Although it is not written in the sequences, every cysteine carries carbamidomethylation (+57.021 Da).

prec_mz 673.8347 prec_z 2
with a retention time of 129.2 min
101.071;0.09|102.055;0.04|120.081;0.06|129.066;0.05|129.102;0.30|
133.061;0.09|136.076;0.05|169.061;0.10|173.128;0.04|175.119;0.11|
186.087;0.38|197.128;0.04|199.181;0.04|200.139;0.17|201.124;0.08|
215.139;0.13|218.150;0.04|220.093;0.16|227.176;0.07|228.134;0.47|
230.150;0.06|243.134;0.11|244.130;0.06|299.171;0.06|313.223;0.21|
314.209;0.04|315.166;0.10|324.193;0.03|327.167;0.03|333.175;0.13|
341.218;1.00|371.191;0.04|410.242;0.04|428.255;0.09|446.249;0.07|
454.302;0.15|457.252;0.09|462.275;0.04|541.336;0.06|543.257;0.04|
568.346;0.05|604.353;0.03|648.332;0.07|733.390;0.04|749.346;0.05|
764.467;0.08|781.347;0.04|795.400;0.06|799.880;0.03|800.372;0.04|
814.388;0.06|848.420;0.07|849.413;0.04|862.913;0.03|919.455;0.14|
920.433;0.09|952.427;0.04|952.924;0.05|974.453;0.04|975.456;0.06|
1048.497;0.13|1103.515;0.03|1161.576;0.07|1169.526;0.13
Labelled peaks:
* 101.071 = imm. Q
* 102.055 = imm. E
* 129.102 = y1-H2O
* 169.061 = b2-NH3
* 186.087 = b2
* 200.139 = y2-H2O
* 201.124 = y2-NH3
* 218.150 = y2
* 299.171 = b3
* 313.223 = y3-H2O
* 314.209 = y3-NH3
* 462.275 = y4
* 604.353 = y6
* 733.390 = y7
* 848.420 = y8
* 919.455 = y9
* 1048.497 = y10
* 1161.576 = y11
Call: GQIEADEAAMIAK
Chance of being right: 99%
Mods: none; Elemental formula: C56H95N15O21S; Precursor mass error: +0.1 ppm; Bonds covered: 8 of 12; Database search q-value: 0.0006; Stretches of unproven order: G1-Q2, M10-I11, A12-K13

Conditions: Sample details: organism: Synechococcus; treatment: cyanophage infection. Digestion was done with trypsin. The instrument was Q Exactive, and the fragmentation method was HCD.